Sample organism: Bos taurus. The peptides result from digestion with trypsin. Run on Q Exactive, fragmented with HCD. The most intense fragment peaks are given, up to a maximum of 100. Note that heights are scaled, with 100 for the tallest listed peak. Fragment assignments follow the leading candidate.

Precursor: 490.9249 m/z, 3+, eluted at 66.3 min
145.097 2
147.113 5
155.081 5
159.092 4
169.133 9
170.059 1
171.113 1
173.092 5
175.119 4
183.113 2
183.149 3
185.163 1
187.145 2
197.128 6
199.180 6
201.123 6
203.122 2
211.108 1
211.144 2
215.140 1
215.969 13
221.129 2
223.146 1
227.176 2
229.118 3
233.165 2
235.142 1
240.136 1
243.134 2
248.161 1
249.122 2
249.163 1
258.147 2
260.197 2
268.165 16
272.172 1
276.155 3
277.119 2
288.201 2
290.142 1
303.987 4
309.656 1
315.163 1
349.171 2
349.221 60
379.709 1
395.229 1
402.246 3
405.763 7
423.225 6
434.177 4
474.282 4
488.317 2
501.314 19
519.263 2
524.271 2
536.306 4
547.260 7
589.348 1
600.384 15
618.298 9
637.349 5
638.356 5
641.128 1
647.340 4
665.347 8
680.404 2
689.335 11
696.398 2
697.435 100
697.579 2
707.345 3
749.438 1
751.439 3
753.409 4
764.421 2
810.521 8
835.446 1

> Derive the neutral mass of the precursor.
M = (m/z − 1.00728) × 3 = 1469.753 Da.

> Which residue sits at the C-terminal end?
Lysine, K.

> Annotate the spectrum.
147.113: y1 +K; 276.155: y2 +E; 423.225: y3 +F; 536.306: y4 +I; 665.347: y5 +E; 764.421: y6 +V; 835.446: y7 +A; 707.345: b7; 258.147: y2-H2O; 647.340: y5-H2O; 434.177: b4-H2O; 547.260: b5-H2O; 618.298: b6-H2O; 309.656: b6-H2O++; 689.335: b7-H2O; 173.092: a2

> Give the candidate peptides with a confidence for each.
EANHLAAVEIFEK
Posterior probability: 99%
Other contenders: none

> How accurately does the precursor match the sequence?
The calculated m/z comes out at 490.9244, for an error of +1.0 ppm.

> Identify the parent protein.
NEDD4 binding protein 2 (N4BP2, E1BIJ5), residues 1665 to 1677.

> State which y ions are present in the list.
y1, y2, y3, y4, y5, y6 and y7.

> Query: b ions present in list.
b7.